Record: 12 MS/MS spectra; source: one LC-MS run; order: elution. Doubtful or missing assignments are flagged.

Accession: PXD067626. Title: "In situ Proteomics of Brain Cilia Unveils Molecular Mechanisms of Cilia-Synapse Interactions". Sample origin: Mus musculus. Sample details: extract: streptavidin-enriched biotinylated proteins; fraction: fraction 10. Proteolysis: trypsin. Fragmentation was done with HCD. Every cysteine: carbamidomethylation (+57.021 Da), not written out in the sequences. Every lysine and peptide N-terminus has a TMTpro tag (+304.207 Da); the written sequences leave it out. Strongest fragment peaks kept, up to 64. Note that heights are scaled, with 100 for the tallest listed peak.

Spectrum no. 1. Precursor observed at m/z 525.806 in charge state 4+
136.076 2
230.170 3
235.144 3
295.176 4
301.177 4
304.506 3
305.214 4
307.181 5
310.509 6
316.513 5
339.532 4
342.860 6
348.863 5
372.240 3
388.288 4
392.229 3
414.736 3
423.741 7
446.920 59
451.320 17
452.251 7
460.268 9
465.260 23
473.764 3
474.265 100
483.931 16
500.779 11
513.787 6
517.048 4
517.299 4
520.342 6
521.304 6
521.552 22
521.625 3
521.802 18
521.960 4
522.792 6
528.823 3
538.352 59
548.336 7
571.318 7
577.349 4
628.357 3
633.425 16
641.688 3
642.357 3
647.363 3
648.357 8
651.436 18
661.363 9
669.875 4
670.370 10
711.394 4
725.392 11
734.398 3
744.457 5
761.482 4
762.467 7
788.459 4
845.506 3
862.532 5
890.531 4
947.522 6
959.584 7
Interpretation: RPSNSTPPPT[Dehydrated]QLSK 85%; alternatively something unlisted 15%
Explained intensity: 61%
Protein's organism: Mus musculus
Peak identities: 451.320 [y1]; 538.352 [y2]; 651.436 [y3]; 862.532 [y5]; 959.584 [y6]; 528.823 [y7(2+)]; 577.349 [y8(2+)]; 423.741 [b5(2+)]; 947.522 [b6]; 474.265 [b6(2+)]; 522.792 [b7(2+)]; 571.318 [b8(2+)]; 661.363 [b10(2+)]; 725.392 [b11(2+)]; 520.342 [y2-H2O]; 633.425 [y3-H2O]; 761.482 [y4-H2O]; 762.467 [y4-NH3]; 845.506 [y5-NH3]; 414.736 [b5-H2O(2+)]; 465.260 [b6-H2O(2+)]; 513.787 [b7-H2O(2+)]; 521.304 [precursor-H2O(4+)]; 521.552 [precursor-NH3(4+)]; 305.214 [cleaved tag]; 521.802 [precursor-NH3(4+) M+1]

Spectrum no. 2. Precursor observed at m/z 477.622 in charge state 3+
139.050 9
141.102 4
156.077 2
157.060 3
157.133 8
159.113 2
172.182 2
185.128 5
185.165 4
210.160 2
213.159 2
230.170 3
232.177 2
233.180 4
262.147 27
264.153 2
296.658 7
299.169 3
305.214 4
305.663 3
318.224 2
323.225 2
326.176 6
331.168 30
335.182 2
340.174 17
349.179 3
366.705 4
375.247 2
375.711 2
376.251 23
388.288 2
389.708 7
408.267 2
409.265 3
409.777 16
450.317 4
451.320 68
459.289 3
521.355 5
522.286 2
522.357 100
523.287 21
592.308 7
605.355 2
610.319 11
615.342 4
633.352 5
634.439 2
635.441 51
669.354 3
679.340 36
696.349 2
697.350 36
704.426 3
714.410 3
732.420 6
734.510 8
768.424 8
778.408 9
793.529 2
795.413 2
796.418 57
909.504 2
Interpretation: AM[Oxidation]SSVLAK 99%
Explained intensity: 70%
Protein's organism: Mus musculus
Peak identities: 451.320 [y1]; 522.357 [y2]; 635.441 [y3]; 318.224 [y3(2+)]; 734.510 [y4]; 376.251 [b1]; 523.287 [b2]; 610.319 [b3]; 697.350 [b4]; 796.418 [b5]; 909.504 [b6]; 459.289 [b2-CH4SO]; 592.308 [b3-H2O]; 633.352 [b4-CH4SO]; 679.340 [b4-H2O]; 732.420 [b5-CH4SO]; 778.408 [b5-H2O]; 669.354 [a4]; 768.424 [a5]; 157.133 [LA-CO internal]; 185.128 [LA internal]; 185.165 [VL-CO internal]; 213.159 [VL internal]; 305.214 [cleaved tag]

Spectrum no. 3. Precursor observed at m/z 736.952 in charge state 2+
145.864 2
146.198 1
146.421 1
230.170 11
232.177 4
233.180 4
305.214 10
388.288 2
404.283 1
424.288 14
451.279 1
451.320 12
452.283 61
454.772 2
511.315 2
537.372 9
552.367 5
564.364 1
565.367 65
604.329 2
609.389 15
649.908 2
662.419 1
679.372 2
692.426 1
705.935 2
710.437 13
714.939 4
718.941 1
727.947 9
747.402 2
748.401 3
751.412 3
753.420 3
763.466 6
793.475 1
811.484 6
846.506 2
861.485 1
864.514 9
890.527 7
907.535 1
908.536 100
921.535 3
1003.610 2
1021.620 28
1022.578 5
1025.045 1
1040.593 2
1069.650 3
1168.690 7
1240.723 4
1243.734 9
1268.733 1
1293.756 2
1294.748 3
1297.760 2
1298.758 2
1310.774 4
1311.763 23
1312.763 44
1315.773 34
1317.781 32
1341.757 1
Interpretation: FLPTTGTK 99%
Explained intensity: 63%
Protein's organism: Mus musculus
Peak identities: 451.320 [y1]; 552.367 [y2]; 609.389 [y3]; 710.437 [y4]; 811.484 [y5]; 908.536 [y6]; 454.772 [y6(2+)]; 1021.620 [y7]; 511.315 [y7(2+)]; 452.283 [b1]; 565.367 [b2]; 662.419 [b3]; 763.466 [b4]; 864.514 [b5]; 921.535 [b6]; 1022.578 [b7]; 692.426 [y4-H2O]; 793.475 [y5-H2O]; 890.527 [y6-H2O]; 1003.610 [y7-H2O]; 846.506 [b5-H2O]; 424.288 [a1]; 537.372 [a2]; 727.947 [precursor-H2O(2+)]; 305.214 [cleaved tag]

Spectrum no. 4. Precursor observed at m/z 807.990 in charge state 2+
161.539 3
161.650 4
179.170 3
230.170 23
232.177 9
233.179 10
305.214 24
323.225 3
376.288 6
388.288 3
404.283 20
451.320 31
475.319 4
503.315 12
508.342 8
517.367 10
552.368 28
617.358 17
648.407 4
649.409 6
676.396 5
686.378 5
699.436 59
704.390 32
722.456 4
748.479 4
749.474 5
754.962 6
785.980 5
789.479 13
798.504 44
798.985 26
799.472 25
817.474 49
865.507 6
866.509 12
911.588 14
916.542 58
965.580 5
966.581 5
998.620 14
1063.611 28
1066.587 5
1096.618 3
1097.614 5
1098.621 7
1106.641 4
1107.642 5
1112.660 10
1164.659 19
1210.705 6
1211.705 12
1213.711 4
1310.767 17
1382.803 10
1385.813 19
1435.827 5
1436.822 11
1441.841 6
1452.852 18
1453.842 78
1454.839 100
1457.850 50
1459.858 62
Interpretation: PTNSIVFTK 99%
Explained intensity: 47%
Protein's organism: Mus musculus
Peak identities: 451.320 [y1]; 552.368 [y2]; 699.436 [y3]; 798.504 [y4]; 911.588 [y5]; 998.620 [y6]; 1112.660 [y7]; 1213.711 [y8]; 503.315 [b2]; 617.358 [b3]; 704.390 [b4]; 817.474 [b5]; 916.542 [b6]; 1063.611 [b7]; 1164.659 [b8]; 686.378 [b4-H2O]; 475.319 [a2]; 676.396 [a4]; 789.479 [a5]; 798.985 [precursor-H2O(2+)]; 799.472 [precursor-NH3(2+)]; 305.214 [cleaved tag]

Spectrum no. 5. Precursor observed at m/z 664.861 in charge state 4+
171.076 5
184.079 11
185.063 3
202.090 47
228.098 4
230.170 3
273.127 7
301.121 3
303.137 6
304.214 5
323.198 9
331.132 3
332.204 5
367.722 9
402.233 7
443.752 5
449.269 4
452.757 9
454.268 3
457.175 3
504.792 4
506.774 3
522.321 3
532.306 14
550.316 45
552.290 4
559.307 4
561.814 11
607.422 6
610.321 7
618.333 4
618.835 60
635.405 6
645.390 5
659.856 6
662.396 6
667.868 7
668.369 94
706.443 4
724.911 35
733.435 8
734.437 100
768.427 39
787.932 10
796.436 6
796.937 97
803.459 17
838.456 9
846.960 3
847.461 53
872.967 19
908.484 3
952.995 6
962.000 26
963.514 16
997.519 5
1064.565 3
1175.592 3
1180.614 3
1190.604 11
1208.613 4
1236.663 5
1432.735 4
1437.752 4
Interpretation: none found

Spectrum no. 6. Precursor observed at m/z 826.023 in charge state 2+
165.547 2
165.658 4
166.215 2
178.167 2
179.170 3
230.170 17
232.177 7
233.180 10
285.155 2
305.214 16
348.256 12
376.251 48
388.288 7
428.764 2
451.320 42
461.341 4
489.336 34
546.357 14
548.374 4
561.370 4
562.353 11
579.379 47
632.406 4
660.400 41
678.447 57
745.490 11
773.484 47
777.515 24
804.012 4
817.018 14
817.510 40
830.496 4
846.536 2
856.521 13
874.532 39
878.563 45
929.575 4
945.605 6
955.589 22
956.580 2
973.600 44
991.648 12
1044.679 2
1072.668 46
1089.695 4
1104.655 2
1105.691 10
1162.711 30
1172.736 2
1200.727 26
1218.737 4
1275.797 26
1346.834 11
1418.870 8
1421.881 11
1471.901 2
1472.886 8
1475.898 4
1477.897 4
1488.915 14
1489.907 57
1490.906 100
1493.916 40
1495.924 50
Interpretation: ALGNITVVQK 99%
Explained intensity: 67%
Protein's organism: Mus musculus
Peak identities: 451.320 [y1]; 579.379 [y2]; 678.447 [y3]; 777.515 [y4]; 878.563 [y5]; 991.648 [y6]; 1105.691 [y7]; 1162.711 [y8]; 1275.797 [y9]; 376.251 [b1]; 489.336 [b2]; 546.357 [b3]; 660.400 [b4]; 773.484 [b5]; 874.532 [b6]; 973.600 [b7]; 1072.668 [b8]; 1200.727 [b9]; 561.370 [y2-H2O]; 562.353 [y2-NH3]; 856.521 [b6-H2O]; 955.589 [b7-H2O]; 956.580 [b7-NH3]; 348.256 [a1]; 461.341 [a2]; 632.406 [a4]; 745.490 [a5]; 846.536 [a6]; 945.605 [a7]; 1044.679 [a8]; 1172.736 [a9]; 817.018 [precursor-H2O(2+)]; 817.510 [precursor-NH3(2+)]; 285.155 [LGN internal]; 305.214 [cleaved tag]

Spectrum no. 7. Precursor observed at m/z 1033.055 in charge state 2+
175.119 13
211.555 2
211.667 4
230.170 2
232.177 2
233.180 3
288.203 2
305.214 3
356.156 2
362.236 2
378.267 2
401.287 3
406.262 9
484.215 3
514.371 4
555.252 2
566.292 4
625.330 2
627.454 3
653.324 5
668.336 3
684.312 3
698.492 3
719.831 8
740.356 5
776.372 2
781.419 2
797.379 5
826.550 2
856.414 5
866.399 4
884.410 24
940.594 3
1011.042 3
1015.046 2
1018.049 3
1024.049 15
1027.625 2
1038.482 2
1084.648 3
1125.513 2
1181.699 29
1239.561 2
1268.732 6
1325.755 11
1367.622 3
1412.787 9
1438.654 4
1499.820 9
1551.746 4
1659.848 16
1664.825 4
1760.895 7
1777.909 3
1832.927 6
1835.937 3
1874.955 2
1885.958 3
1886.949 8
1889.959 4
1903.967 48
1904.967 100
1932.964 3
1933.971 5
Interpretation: TCSSGSPGSNQALLLLR 99%
Explained intensity: 52%
Protein's organism: Mus musculus
Peak identities: 175.119 [y1]; 288.203 [y2]; 401.287 [y3]; 514.371 [y4]; 627.454 [y5]; 698.492 [y6]; 826.550 [y7]; 940.594 [y8]; 1027.625 [y9]; 1084.648 [y10]; 1181.699 [y11]; 1268.732 [y12]; 1325.755 [y13]; 1412.787 [y14]; 1499.820 [y15]; 1659.848 [y16]; 406.262 [b1]; 566.292 [b2]; 653.324 [b3]; 740.356 [b4]; 797.379 [b5]; 884.410 [b6]; 1038.482 [b8]; 1125.513 [b9]; 1239.561 [b10]; 1367.622 [b11]; 1438.654 [b12]; 1551.746 [b13]; 1664.825 [b14]; 1777.909 [b15]; 866.399 [b6-H2O]; 1760.895 [b15-NH3]; 378.267 [a1]; 625.330 [a3]; 856.414 [a6]; 1024.049 [precursor-H2O(2+)]; 356.156 [PGSN internal]; 484.215 [PGSNQ internal]; 555.252 [PGSNQA internal]; 305.214 [cleaved tag]

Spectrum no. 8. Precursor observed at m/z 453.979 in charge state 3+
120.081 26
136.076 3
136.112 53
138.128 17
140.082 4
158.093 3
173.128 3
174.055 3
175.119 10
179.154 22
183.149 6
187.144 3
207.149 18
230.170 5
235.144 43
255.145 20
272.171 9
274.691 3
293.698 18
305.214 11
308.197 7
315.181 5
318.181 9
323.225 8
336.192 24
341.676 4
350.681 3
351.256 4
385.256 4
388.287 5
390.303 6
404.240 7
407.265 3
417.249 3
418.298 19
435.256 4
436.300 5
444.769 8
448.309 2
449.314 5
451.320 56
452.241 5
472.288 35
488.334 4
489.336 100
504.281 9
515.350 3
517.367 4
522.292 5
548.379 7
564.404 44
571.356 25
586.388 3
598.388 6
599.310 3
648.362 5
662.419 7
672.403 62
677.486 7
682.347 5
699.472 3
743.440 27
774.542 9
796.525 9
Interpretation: IAPPIIK 50%; alternatively IAPPLIK 50%
Leucine and isoleucine cannot be told apart here.
Peak identities (first sequence): 451.320 [y1]; 564.404 [y2]; 677.486 [y3]; 774.542 [y4]; 436.300 [y5(2+)]; 418.298 [b1]; 489.336 [b2]; 586.388 [b3]; 796.525 [b5]; 390.303 [a1]; 308.197 [PPI internal]; 305.214 [cleaved tag]

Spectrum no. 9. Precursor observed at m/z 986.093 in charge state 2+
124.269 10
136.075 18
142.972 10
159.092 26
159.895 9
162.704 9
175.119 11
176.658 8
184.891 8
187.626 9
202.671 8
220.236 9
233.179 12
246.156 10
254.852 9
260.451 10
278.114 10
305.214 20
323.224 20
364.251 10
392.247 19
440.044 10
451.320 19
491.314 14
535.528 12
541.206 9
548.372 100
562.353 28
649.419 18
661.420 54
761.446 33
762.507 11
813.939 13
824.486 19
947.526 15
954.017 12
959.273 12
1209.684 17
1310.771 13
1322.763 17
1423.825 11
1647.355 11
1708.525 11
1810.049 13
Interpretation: SVAVYGTLNLTPK 99%
Explained intensity: 53%
Protein's organism: Mus musculus
Peak identities: 451.320 [y1]; 548.372 [y2]; 649.419 [y3]; 762.507 [y4]; 1310.771 [y9]; 392.247 [b1]; 491.314 [b2]; 562.353 [b3]; 661.420 [b4]; 824.486 [b5]; 1209.684 [b9]; 1322.763 [b10]; 1423.825 [b11]; 364.251 [a1]; 136.075 [immonium Y]; 305.214 [cleaved tag]

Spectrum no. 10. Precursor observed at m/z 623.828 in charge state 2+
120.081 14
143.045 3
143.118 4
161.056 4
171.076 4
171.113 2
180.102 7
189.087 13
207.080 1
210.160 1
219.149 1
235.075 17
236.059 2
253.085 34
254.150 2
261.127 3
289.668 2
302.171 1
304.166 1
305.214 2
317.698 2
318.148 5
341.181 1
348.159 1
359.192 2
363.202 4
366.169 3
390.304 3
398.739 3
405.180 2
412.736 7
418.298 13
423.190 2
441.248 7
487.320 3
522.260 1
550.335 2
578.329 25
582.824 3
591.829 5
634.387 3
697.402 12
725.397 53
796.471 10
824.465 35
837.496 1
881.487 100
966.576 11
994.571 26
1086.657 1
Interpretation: LCFVGLM[Oxidation]S 99%
Explained intensity: 87%
Peak identities: 253.085 [y2]; 366.169 [y3]; 423.190 [y4]; 522.260 [y5]; 418.298 [b1]; 578.329 [b2]; 725.397 [b3]; 824.465 [b4]; 881.487 [b5]; 994.571 [b6]; 189.087 [y2-CH4SO]; 235.075 [y2-H2O]; 302.171 [y3-CH4SO]; 348.159 [y3-H2O]; 359.192 [y4-CH4SO]; 405.180 [y4-H2O]; 390.304 [a1]; 550.335 [a2]; 697.402 [a3]; 796.471 [a4]; 966.576 [a6]; 591.829 [precursor-CH4SO(2+)]; 143.118 [GL-CO internal]; 171.113 [GL internal]; 261.127 [LM[Oxidation] internal]; 304.166 [FVG internal]; 318.148 [GLM[Oxidation] internal]; 120.081 [immonium F]; 305.214 [cleaved tag]

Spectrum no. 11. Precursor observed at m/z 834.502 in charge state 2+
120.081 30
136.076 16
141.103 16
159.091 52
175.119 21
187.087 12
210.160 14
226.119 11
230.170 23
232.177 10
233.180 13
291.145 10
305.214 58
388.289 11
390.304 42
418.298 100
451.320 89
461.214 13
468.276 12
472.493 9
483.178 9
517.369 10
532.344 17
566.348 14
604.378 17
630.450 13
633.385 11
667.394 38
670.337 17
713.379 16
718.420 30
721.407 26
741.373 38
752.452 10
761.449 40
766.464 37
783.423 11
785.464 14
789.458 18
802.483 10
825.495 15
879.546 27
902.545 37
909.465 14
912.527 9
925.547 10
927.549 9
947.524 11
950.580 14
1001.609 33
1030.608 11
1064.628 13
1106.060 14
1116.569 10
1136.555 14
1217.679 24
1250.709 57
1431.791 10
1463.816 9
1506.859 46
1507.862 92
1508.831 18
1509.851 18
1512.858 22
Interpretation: IWNALVTDK 99%
Explained intensity: 48%
Protein's organism: Mus musculus
Peak identities: 451.320 [y1]; 566.348 [y2]; 667.394 [y3]; 766.464 [y4]; 879.546 [y5]; 950.580 [y6]; 1064.628 [y7]; 1250.709 [y8]; 418.298 [b1]; 604.378 [b2]; 718.420 [b3]; 789.458 [b4]; 902.545 [b5]; 1001.609 [b6]; 1217.679 [b8]; 390.304 [a1]; 825.495 [precursor-H2O(2+)]; 159.091 [immonium W]; 305.214 [cleaved tag]

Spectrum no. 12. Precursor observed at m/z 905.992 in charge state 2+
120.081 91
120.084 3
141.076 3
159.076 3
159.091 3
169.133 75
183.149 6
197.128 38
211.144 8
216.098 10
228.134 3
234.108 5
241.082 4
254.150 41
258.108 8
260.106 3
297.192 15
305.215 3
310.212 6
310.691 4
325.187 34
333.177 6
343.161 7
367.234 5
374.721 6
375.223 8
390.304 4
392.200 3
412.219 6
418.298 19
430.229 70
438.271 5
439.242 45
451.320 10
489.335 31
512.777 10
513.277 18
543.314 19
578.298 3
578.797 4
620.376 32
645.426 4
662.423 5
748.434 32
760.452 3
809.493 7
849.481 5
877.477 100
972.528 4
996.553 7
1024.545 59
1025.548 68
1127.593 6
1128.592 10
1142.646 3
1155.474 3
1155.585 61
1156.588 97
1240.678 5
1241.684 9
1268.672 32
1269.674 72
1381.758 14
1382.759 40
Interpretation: LAMQEFMILPVGAS 99%
Explained intensity: 69%
Peak identities: 234.108 [y3]; 333.177 [y4]; 430.229 [y5]; 543.314 [y6]; 418.298 [b1]; 489.335 [b2]; 620.376 [b3]; 748.434 [b4]; 877.477 [b5]; 1024.545 [b6]; 1155.585 [b7]; 1268.672 [b8]; 1381.758 [b9]; 159.076 [y2-H2O]; 216.098 [y3-H2O]; 412.219 [y5-H2O]; 390.304 [a1]; 849.481 [a5]; 996.553 [a6]; 1127.593 [a7]; 1240.678 [a8]; 169.133 [PV-CO internal]; 183.149 [LP-CO internal]; 197.128 [PV internal]; 211.144 [LP internal]; 228.134 [VGA internal]; 254.150 [PVG internal]; 258.108 [QE internal]; 260.106 [MQ internal]; 310.212 [LPV internal]; 325.187 [PVGA internal]; 367.234 [LPVG internal]; 392.200 [FMI internal]; 120.081 [immonium F]; 305.215 [cleaved tag]; 1025.548 [b6 M+1]